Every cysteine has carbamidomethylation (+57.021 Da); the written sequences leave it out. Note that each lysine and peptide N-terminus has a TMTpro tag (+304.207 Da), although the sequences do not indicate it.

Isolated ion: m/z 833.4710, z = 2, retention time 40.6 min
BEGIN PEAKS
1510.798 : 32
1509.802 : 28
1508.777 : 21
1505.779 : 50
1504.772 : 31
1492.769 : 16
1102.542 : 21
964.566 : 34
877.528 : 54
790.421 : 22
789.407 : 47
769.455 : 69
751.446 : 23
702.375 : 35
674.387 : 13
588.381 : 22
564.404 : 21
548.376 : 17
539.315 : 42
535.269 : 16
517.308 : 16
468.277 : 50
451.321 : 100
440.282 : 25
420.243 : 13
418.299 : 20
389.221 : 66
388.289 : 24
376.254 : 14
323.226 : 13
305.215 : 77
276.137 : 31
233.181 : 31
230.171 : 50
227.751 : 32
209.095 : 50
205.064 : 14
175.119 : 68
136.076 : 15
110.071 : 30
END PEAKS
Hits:
1) YAYSPSEIK (firm)
Modifications: only the fixed ones | Formula: C65[13C]14H122N12[15N]4O22 | Calculated monoisotopic mass: 1664.9271 Da | Precursor mass error: +0.2 ppm | Share of listed intensity explained: 39% | Source protein: Hexosaminidase D (HEXD, Q8WVB3) | Residues: 62-70 | Taxon: Homo sapiens | Precursor neutral mass: 1664.927 Da
Annotation: 136.076 is imm. Y | 305.215 is cleaved tag | 440.282 is a(1) | 451.321 is y(1) | 468.277 is b(1) | 539.315 is b(2) | 564.404 is y(2) | 674.387 is a(3) | 702.375 is b(3) | 789.407 is b(4) | 877.528 is y(5) | 964.566 is y(6) | 1102.542 is b(7)

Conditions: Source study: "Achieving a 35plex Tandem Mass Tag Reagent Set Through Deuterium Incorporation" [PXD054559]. Derived from Homo sapiens. The study extends TMTpro isobaric tagging to a 35-plex set by adding deuterium-containing reporter variants, normalising non-deuterated and deuterated channels as separate sub-plexes joined by a bridge channel. The approach was applied to compare protein expression between human cell lines and to a cysteine chemoproteomics experiment for compounds binding Pin1 cysteine-113. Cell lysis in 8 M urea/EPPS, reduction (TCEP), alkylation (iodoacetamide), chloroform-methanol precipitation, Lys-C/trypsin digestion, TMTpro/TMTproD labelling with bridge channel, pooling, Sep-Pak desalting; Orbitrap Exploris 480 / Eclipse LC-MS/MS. Recorded for this sample: material: cells. Protease for the digest: trypsin. Method used for fragmentation: HCD.